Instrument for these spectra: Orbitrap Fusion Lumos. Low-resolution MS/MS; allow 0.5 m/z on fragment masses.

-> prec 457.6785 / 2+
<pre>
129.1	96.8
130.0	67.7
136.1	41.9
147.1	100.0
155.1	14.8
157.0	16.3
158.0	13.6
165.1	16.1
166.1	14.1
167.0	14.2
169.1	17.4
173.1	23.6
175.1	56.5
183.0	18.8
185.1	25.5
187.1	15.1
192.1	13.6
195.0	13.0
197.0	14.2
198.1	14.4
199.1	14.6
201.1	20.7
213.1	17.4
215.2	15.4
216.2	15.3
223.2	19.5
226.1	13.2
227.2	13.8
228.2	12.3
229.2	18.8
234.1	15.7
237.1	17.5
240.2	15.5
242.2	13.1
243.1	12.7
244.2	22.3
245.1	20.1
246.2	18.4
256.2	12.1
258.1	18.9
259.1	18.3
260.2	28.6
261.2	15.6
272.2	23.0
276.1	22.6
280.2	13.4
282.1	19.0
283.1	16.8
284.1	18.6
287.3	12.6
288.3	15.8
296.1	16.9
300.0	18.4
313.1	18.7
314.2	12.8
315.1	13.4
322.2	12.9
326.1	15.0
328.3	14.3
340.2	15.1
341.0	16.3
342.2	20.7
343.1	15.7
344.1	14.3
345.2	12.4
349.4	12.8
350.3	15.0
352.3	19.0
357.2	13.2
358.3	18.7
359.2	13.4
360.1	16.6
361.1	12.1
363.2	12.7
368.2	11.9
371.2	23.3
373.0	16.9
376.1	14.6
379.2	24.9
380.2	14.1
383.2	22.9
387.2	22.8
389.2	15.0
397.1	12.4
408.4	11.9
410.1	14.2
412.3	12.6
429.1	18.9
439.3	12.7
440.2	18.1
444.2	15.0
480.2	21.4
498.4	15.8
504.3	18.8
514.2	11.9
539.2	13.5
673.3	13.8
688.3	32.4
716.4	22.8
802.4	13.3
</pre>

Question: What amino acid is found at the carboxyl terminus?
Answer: Residue: lysine (K).

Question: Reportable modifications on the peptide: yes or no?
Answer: Yes, this peptide has phosphorylation on S3.

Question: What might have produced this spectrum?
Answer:
1) GAS(+79.97)DDEIK (95%)

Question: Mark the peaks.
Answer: {"147.1": "y1", "260.2": "y2", "389.2": "y3", "504.3": "y4", "129.1": "b2", "296.1": "b3", "688.3": "y6-98", "198.1": "b3-98", "313.1": "b4-98"}

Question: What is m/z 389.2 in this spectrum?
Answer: It is y3 at m/z 389.2: the last 3 residues (EIK), charge 1+.

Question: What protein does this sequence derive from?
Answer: DnaJ homolog subfamily B member 1 (Dnajb1, Q9QYJ3), residues 14 to 21.

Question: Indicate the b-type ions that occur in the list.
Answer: b2 and b3.

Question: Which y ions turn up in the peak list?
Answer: y1, y2, y3 and y4.